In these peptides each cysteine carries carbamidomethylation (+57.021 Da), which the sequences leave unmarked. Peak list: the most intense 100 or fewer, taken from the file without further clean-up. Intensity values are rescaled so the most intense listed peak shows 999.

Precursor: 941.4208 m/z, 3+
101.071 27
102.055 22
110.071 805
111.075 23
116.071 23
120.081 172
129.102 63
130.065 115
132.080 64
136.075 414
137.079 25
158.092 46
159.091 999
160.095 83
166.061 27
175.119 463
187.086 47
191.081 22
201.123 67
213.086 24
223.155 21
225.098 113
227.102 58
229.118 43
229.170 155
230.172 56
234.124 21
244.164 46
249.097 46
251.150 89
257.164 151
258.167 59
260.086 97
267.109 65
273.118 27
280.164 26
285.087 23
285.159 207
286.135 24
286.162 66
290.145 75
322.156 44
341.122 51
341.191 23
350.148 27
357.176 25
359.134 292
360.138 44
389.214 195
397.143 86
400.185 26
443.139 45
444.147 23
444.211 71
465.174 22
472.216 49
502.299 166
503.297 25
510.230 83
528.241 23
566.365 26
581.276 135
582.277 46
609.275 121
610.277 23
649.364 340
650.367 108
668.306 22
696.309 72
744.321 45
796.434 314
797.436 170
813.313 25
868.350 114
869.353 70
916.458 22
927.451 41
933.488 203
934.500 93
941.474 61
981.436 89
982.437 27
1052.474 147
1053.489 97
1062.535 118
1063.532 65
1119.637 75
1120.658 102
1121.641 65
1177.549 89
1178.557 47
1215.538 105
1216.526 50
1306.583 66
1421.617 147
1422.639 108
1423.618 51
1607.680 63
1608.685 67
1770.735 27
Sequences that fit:
1) DGWLHSGDIAYWDEDEHFFIVDR [0.50]
2) DGWLHSGDLAYWDEDEHFFIVDR [0.50]
Mass alone cannot separate the I and L versions.
Annotation for the first candidate: 175.119: y1, 290.145: y2, 389.214: y3, 502.299: y4, 649.364: y5, 796.434: y6, 933.488: y7, 1062.535: y8, 1177.549: y9, 1306.583: y10, 1421.617: y11, 1607.680: y12, 359.134: b3, 472.216: b4, 609.275: b5, 696.309: b6, 868.350: b8, 981.436: b9, 1052.474: b10, 1215.538: b11, 158.092: y1-NH3, 273.118: y2-NH3, 916.458: y7-NH3, 341.122: b3-H2O, 201.123: internal DI-CO, 223.155: internal LH-CO, 225.098: internal HS, 229.118: internal DI, 249.097: internal EH-H2O, 251.150: internal LH, 260.086: internal SGD, 267.109: internal EH, 322.156: internal YW-CO, 350.148: internal YW, 357.176: internal GDIA, 397.143: internal HSGD, 465.174: internal YWD, 102.055: imm E, 110.071: imm H, 120.081: imm F, 136.075: imm Y, 159.091: imm W, 111.075: imm H iso1, 137.079: imm Y iso1, 160.095: imm W iso1, 360.138: b3 iso1, 610.277: b5 iso1, 650.367: y5 iso1, 797.436: y6 iso1, 869.353: b8 iso1, 982.437: b9 iso1, 1063.532: y8 iso1, 1178.557: y9 iso1, 1608.685: y12 iso1

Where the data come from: The proteins underwent trypsin digestion. These are HCD spectra acquired on Q Exactive.